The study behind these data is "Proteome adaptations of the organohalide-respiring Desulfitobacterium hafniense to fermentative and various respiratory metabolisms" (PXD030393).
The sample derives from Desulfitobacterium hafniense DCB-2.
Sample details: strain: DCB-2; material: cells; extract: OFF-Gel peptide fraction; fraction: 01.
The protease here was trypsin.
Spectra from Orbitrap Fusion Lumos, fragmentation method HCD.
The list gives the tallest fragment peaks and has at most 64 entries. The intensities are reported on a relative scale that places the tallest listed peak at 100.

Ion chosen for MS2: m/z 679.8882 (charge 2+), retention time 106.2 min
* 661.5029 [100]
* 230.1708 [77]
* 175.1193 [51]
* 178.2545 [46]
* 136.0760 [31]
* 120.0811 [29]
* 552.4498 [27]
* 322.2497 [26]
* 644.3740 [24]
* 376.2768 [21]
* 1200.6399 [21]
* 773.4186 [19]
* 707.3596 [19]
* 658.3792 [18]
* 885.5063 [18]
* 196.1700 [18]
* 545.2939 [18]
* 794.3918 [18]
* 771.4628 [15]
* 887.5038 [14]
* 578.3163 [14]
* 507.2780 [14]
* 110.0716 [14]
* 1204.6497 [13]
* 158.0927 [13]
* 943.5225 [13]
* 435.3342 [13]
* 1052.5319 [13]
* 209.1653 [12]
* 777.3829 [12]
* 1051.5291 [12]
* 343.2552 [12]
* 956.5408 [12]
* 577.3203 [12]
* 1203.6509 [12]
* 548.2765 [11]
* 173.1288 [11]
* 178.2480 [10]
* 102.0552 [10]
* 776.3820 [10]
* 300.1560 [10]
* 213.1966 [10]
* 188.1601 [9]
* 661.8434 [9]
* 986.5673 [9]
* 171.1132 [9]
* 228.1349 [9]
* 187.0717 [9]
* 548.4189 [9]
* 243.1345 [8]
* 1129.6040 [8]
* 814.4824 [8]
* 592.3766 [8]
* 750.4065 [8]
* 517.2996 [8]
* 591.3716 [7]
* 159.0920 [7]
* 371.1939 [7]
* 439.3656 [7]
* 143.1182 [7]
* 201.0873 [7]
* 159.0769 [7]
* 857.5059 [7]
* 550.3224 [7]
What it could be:
1. [+229.1629]-WEILNAIDR (99%)
Mods: a TMT 6/10/11-plex tag on the N-terminus; Intensity explained: 26%; Bonds covered: 7 of 8; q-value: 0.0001; Organism: Desulfitobacterium hafniense; Residues the ladder does not order: I7-D8
Fragment assignments: 102.06: imm(E); 158.09: y1-NH3+; 159.09: imm(W); 175.12: y1+; 230.17: cleaved tag; 517.30: a2+; 545.29: b2+; 658.38: b3+; 771.46: b4+; 814.48: y7+; 857.51: a5+; 885.51: b5+; 943.52: y8+; 956.54: b6+